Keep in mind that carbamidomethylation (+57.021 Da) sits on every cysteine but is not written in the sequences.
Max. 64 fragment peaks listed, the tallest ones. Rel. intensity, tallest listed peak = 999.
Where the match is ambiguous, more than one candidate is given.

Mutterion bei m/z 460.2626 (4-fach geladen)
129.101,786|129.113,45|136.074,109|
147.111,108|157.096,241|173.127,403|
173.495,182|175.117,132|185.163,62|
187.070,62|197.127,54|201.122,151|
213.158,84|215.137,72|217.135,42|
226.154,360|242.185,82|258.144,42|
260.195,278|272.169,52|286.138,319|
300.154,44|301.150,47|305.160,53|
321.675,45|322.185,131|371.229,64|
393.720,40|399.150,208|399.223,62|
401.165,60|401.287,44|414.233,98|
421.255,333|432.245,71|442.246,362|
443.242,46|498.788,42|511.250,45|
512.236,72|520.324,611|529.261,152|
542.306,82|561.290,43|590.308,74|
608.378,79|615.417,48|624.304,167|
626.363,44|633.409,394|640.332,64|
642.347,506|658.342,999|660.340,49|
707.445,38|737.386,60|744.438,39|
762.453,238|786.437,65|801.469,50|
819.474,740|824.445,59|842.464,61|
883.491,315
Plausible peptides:
#1 IKGDLDISIPKPEGDLK - probable, 95%
Chemical formula: C82H140N20O27
Calculated mass: 1837.0197 Da
Precursor error: +0.9 ppm
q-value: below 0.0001
Protein match: AHNAK nucleoprotein (Ahnak, E9Q616)
Location: 4311-4327
Precursor neutral mass: 1837.021 Da
Residues whose order the peaks leave open: I1-K2, G3-D4, L5-D6, G14-D15
Peak assignments: {"129.101": "y1-H2O", "147.111": "y1", "242.185": "b2", "260.195": "y2", "301.150": "internal KGD", "321.675": "b6^2+", "393.720": "y7^2+", "399.150": "internal PEGD", "401.165": "internal GDLD", "414.233": "b4", "432.245": "y4", "442.246": "y8^2+", "498.788": "y9^2+", "512.236": "internal PEGDL", "542.306": "y10^2+", "561.290": "y5", "640.332": "y6-H2O", "642.347": "b6", "658.342": "y6", "786.437": "y7", "824.445": "b8-H2O", "842.464": "b8", "883.491": "y8"}
Probably mixed in: VGEIVVFR (2+, m/z 459.77): b2 157.096, y1 175.117, b3 286.138, y2 322.185, b4 399.223, y3 421.255, y4 520.324, y5 633.409, y6 762.453, y7 819.474

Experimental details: The sample material stems from Mus musculus. Digestion: trypsin. Fragmentation by HCD; spectra measured on Orbitrap Fusion Lumos.